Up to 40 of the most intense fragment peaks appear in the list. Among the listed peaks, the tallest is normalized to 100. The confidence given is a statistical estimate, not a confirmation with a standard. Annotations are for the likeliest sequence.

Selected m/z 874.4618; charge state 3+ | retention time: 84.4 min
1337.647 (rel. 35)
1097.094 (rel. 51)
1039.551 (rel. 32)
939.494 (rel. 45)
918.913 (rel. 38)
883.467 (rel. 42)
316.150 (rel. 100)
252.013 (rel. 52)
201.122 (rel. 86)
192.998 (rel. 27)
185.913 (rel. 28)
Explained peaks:
- 1337.647: y11
- 939.494: y16++
- 1039.551: y18++ +SI
- 1097.094: y19++ +D
- 201.122: b2 +SL
- 316.150: b3 +D
Match: SLDLDSIIAEVKAQYE(cam)DIAQKSK
Reliability: doubtful, 15%
Could also be: SLDLDSIIAEVKAQYED(cam)IAQKSK [doubtful, 10%]; SLDLDSIIAEVKAQYEDIAQK(cam)SK [doubtful, 5%]; none of these [leaning, 70%]
The fragments leave the site open.
Precursor neutral mass: 2620.364 Da

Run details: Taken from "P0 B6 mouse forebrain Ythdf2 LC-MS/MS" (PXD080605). The biological material was derived from Mus musculus. Forebrain lysate co-immunoprecipitated with Ythdf2 antibody or IgG on Protein A/G Dynabeads; SDS-PAGE, in-gel reduction, alkylation and trypsin/Lys-C digestion; C18 cleanup; nanoLC (PepMap C18, 50 cm) on a Q Exactive Plus. Experimental condition: strain: C57BL/6; material: forebrain; time: postnatal day 0; genotype: Mettl14 conditional knockout (Nestin-Cre); treatment: IgG control pull-down; extract: co-immunoprecipitation, in-gel digest. The enzyme used for digestion was trypsin. Instrument: Q Exactive Plus; fragmentation: HCD.